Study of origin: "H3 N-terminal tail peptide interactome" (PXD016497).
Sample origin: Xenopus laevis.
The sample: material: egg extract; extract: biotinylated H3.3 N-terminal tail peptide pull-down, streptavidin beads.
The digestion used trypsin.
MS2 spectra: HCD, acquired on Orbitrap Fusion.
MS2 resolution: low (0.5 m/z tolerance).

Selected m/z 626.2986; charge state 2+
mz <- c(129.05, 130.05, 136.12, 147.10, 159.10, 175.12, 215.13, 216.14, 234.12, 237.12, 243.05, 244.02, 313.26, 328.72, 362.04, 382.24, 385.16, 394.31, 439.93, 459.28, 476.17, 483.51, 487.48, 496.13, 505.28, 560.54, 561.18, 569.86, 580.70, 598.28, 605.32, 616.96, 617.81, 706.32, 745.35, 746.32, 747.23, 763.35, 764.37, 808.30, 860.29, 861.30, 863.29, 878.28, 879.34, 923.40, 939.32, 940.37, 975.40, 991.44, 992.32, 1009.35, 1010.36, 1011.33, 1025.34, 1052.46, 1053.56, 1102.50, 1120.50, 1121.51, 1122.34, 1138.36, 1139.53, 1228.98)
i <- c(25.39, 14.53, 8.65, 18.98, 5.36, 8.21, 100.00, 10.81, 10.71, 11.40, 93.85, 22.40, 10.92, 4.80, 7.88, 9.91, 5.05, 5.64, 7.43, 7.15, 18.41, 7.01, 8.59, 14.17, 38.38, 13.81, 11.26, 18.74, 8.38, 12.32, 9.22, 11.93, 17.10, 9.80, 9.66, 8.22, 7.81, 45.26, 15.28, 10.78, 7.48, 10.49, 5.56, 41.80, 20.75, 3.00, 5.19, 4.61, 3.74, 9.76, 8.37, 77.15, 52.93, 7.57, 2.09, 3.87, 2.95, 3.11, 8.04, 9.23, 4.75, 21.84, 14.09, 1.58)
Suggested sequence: IEEM[Oxidation]KENAGSK
Match confidence: moderate, 70%
Close rivals: EIEM[Oxidation]KENAGSK (very weak, 5%)
These differ by one swap of neighbours.
Observed mass: 1250.583 Da
Peak labels (best match): 215.13 a2, 243.05 b2, 1009.35 y9, 1010.36 y9 isotope, 505.28 y9++, 129.05 y1-H2O, 1138.36 y10, 147.10 y1, 569.86 y10++, 476.17 y5, 496.13 y9-H2O++, 1139.53 y10 isotope, 234.12 y2, 991.44 y9-H2O, 605.32 y6, 1120.50 y10-H2O, 362.04 y4, 459.28 y5-NH3, 863.29 y8-NH3